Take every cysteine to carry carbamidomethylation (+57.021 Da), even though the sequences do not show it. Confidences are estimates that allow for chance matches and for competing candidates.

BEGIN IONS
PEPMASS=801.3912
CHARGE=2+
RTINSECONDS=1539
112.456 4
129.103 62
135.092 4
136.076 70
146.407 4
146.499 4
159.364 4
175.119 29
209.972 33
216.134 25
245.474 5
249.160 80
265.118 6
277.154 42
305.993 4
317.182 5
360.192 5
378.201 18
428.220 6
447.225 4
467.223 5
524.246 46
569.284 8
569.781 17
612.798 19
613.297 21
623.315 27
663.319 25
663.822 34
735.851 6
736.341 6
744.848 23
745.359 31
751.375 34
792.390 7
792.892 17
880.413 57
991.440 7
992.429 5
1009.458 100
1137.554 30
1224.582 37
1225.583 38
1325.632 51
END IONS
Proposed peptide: IYTSKEEQVGYER
Confidence in the match: very strong, 99%
Elemental formula: C70H108N18O25
Error: -3.4 ppm
Explained intensity: 82%
Bond coverage: 11 of 12
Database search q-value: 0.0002
Order not shown by the fragments: Y11-E12
Fragment matches:
136.076 → imm Y
175.119 → y1
216.134 → int SK
249.160 → a2
265.118 → int YT
277.154 → b2
317.182 → int TSK
360.192 → b3-H2O
378.201 → b3
447.225 → b4-H2O
467.223 → y3
524.246 → y4
569.284 → y9++
612.798 → y10++
613.297 → y10++ M+1
623.315 → y5
663.319 → y11++
663.822 → y11++ M+1
735.851 → y12-H2O++
736.341 → y12-NH3++
744.848 → y12++
751.375 → y6
792.390 → precursor-H2O++
880.413 → y7
991.440 → y8-H2O
992.429 → y8-NH3
1009.458 → y8
1137.554 → y9
1224.582 → y10
1225.583 → y10 M+1
1325.632 → y11

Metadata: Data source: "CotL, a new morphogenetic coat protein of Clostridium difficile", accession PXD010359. The sample material stems from Clostridioides difficile 630. Recorded for this sample: strain: 630; material: spores; extract: total spore proteins, urea 8 M. The digest was prepared with trypsin. Instrument = Q Exactive HF; fragmentation = HCD.